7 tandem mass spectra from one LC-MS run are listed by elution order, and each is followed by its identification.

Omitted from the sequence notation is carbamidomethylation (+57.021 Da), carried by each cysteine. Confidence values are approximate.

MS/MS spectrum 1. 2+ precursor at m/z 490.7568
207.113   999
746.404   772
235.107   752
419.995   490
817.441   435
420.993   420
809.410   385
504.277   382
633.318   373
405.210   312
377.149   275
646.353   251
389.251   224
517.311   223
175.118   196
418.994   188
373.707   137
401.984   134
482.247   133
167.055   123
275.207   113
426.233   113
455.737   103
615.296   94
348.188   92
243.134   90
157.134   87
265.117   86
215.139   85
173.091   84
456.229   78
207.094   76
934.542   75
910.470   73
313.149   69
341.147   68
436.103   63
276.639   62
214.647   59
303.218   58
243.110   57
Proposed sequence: YALEN[+0.9840]NKK
Probability: 0.95
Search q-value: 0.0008; Organism: Aquifex aeolicus
Explained peaks: 207.113 a2; 215.139 LE-CO internal; 235.107 b2; 243.134 LE internal; 275.207 y2; 348.188 b3; 373.707 y6(2+); 389.251 y3; 482.247 p-NH3(2+); 504.277 y4; 633.318 y5; 746.404 y6; 817.441 y7

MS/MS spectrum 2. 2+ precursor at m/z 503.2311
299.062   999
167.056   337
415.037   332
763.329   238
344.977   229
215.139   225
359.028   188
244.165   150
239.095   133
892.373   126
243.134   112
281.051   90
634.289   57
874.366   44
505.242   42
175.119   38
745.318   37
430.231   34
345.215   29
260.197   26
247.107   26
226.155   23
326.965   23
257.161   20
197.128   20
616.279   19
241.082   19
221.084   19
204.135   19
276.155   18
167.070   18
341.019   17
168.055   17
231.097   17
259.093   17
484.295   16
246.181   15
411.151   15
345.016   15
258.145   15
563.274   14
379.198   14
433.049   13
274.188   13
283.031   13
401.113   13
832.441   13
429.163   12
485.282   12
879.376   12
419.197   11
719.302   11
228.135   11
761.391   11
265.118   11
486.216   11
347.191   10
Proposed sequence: LEEECTPK
Probability: 0.99
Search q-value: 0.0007; Organism: Aquifex aeolicus
Explained peaks: 215.139 a2; 226.155 y2-H2O; 243.134 b2; 244.165 y2; 345.215 y3; 505.242 y4; 616.279 y5-H2O; 634.289 y5; 745.318 y6-H2O; 763.329 y6; 874.366 y7-H2O; 892.373 y7

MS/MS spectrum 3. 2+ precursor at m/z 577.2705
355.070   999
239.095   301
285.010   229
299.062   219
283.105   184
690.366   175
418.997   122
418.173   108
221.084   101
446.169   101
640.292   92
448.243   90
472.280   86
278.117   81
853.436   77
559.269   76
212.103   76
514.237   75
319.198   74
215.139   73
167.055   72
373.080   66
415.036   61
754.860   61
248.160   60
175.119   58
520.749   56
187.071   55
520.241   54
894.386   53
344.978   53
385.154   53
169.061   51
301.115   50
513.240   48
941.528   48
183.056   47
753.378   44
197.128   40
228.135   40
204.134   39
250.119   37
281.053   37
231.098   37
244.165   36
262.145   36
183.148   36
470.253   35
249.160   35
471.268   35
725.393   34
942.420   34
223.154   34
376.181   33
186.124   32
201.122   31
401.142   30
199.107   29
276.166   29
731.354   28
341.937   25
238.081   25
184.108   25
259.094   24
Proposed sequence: EGNYLEEATK
Probability: 0.99
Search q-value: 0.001; Organism: Aquifex aeolicus
Explained peaks: 169.061 b2-H2O; 187.071 b2; 248.160 y2; 283.105 b3-H2O; 301.115 b3; 319.198 y3; 446.169 b4-H2O; 448.243 y4; 559.269 y5-H2O; 690.366 y6; 853.436 y7

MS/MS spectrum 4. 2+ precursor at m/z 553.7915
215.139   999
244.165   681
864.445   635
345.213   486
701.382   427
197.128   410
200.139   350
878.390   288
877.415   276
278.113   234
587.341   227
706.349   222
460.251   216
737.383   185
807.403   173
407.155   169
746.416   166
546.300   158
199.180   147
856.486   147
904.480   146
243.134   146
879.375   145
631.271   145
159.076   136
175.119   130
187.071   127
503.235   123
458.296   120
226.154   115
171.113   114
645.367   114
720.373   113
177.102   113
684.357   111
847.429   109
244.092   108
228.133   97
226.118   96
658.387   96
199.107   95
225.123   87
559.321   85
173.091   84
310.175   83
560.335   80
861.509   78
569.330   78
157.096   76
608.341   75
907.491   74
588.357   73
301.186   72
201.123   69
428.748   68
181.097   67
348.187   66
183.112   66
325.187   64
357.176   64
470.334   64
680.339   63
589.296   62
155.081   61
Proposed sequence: EIYNEITPK
Probability: 0.99
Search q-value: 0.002; Organism: Aquifex aeolicus
Explained peaks: 215.139 a2; 225.123 b2-H2O; 226.154 y2-H2O; 243.134 b2; 244.165 y2; 345.213 y3; 357.176 NEI internal; 407.155 YNE internal; 458.296 y4; 569.330 y5-H2O; 587.341 y5; 631.271 b5-H2O; 684.357 y6-NH3; 701.382 y6; 864.445 y7

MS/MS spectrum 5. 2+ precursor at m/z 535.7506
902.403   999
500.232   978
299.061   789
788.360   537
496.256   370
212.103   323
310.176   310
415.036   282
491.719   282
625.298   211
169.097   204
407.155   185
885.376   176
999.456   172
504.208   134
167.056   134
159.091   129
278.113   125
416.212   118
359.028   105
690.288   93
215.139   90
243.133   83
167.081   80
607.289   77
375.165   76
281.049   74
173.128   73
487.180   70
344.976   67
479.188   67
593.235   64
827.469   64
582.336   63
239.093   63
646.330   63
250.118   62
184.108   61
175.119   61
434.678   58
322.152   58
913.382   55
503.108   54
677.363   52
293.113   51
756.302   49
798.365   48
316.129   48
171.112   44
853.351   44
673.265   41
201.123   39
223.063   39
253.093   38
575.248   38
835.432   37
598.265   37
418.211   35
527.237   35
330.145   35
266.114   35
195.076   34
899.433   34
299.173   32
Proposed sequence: APNYEWYK
Probability: 0.99
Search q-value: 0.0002; Organism: Aquifex aeolicus
Explained peaks: 159.091 imm W; 169.097 b2; 184.108 PN-CO internal; 212.103 PN internal; 250.118 NY-CO internal; 266.114 b3-NH3; 278.113 NY internal; 293.113 YE internal; 310.176 y2; 316.129 EW internal; 375.165 PNY internal; 407.155 NYE internal; 491.719 y7-NH3(2+); 496.256 y3; 500.232 y7(2+); 504.208 PNYE internal; 527.237 p-NH3(2+); 575.248 b5; 593.235 NYEW internal; 607.289 y4-H2O; 625.298 y4; 690.288 PNYEW internal; 788.360 y5; 853.351 PNYEWY internal; 885.376 y6-NH3; 902.403 y6; 999.456 y7

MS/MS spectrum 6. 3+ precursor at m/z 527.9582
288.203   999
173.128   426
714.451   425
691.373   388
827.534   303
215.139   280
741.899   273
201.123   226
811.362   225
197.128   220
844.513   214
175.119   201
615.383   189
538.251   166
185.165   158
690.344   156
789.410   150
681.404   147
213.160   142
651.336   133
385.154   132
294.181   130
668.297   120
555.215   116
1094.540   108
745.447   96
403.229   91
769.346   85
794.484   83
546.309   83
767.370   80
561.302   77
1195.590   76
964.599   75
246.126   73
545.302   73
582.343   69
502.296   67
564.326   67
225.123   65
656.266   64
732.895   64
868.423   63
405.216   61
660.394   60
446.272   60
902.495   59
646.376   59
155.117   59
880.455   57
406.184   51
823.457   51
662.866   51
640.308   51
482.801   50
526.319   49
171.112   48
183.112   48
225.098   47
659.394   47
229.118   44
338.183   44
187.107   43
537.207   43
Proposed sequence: VTGGTDSHIVLVDLR
Probability: 0.99
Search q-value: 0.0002; Organism: Aquifex aeolicus
Explained peaks: 173.128 a2; 175.119 y1; 183.112 b2-H2O; 185.165 IV-CO internal; 201.123 b2; 213.160 IV internal; 225.098 SH internal; 229.118 DL internal; 288.203 y2; 338.183 SHI internal; 403.229 y3; 482.801 y8(2+); 502.296 y4; 526.319 y9(2+); 615.383 y5; 662.866 y12(2+); 691.373 y13(2+); 714.451 y6; 732.895 y14-H2O(2+); 741.899 y14(2+); 827.534 y7; 868.423 b9; 964.599 y8

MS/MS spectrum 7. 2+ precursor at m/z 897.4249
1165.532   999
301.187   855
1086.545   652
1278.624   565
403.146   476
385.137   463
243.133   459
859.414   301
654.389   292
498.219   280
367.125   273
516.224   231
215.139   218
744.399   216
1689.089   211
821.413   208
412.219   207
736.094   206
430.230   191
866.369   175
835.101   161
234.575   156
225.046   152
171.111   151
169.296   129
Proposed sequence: EGSEILSQELYDEPGK
Probability: 0.90
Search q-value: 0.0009; Organism: Aquifex aeolicus
Explained peaks: 215.139 EI-CO internal; 243.133 EI internal; 301.187 y3; 385.137 b4-H2O; 403.146 b4; 412.219 y4-H2O; 430.230 y4; 498.219 b5-H2O; 516.224 b5; 821.413 y7; 1086.545 b10; 1165.532 y10; 1278.624 y11

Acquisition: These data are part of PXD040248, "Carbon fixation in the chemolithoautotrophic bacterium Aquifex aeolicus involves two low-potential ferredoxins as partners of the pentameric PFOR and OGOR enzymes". The biological material was derived from Aquifex aeolicus. Sample conditions: strain: VF5; material: cells; medium: SME mineral medium with thiosulfate under H2/CO2; time: late exponential phase; extract: total protein extract (5% SDS), S-Trap digestion. Digestion enzyme: trypsin. Spectra were recorded on Q Exactive using HCD fragmentation.